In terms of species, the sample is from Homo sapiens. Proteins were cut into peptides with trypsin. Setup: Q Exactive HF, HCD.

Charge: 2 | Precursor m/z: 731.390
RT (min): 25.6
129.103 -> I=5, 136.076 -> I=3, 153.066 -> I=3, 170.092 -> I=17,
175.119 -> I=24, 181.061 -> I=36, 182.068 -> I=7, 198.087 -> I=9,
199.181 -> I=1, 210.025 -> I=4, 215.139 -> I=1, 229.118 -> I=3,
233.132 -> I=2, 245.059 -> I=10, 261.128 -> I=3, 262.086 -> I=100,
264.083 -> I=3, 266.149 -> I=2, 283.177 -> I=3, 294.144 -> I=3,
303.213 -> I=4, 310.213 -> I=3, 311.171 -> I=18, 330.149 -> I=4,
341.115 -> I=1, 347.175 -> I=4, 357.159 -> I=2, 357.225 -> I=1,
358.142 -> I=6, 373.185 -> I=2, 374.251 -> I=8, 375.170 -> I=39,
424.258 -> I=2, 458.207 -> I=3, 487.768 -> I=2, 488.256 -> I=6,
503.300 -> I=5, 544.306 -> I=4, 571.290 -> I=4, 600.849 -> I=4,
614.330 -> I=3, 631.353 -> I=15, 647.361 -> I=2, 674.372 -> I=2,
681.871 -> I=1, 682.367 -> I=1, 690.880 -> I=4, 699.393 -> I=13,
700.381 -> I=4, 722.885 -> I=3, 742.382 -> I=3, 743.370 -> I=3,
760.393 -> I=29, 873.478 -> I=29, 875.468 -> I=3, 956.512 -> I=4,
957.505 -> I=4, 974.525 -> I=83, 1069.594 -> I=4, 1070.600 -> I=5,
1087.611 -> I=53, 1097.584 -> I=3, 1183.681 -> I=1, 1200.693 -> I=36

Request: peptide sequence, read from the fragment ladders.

Charge 2+ and m/z 731.390 put the neutral mass of the precursor at 1460.765 Da.

y series, reading in from the C-terminus, initial value water plus a proton (19.018):
y1 175.119: +156.101 = R
y2 303.213: +128.094 = K
y3 374.251: +71.038 = A
y5 631.353: +257.102 = a gap consistent with A + W, or C(+57.02) + P, or E + Q
y6 760.393: +129.040 = E
y7 873.478: +113.085 = L/I
y8 974.525: +101.047 = T
y9 1087.611: +113.086 = L/I
y10 1200.693: +113.082 = L/I
Spacing between the final y ion and MH+: 261.08 = a gap consistent with C(+57.02) + T, or M(+15.99) + N

b-ion ladder, read starting at the N-terminus, from a single proton (1.007):
b2 262.086: +261.079 = a gap consistent with C(+57.02) + T, or M(+15.99) + N
b3 375.170: +113.084 = L/I
b4 488.256: +113.086 = L/I

Reading, N- to C-terminus: [gap 261.079]LLTLE[gap 257.102]AKR (unresolved stretches are given as masses). I and L are not distinguished.

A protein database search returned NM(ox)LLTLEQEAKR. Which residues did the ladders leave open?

- NM(ox): calculated 261.078, observed 261.079
- QE: calculated 257.101, observed 257.102
Peptide mass: 1460.766 Da (calculated).

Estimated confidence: 99%
Matched peaks:
ion	m/z
y1	175.119
b2-CH4SO	198.087
internal-LT	215.139
internal-M(ox)L-CO	233.132
b2-NH3	245.059
internal-M(ox)L	261.128
b2	262.086
y2	303.213
b3-CH4SO	311.171
a3	347.175
b3-H2O	357.159
y3-NH3	357.225
b3-NH3	358.142
y3	374.251
b3	375.170
b4-CH4SO	424.258
y8^2+	487.768
b4	488.256
y9^2+	544.306
b5-H2O	571.290
y10^2+	600.849
y5-NH3	614.330
y5	631.353
y11^2+	674.372
p-CH4SO^2+	699.393
y6-H2O	742.382
y6-NH3	743.370
y6	760.393
y7	873.478
y8-H2O	956.512
y8-NH3	957.505
y8	974.525
y9-H2O	1069.594
y9	1087.611
y10	1200.693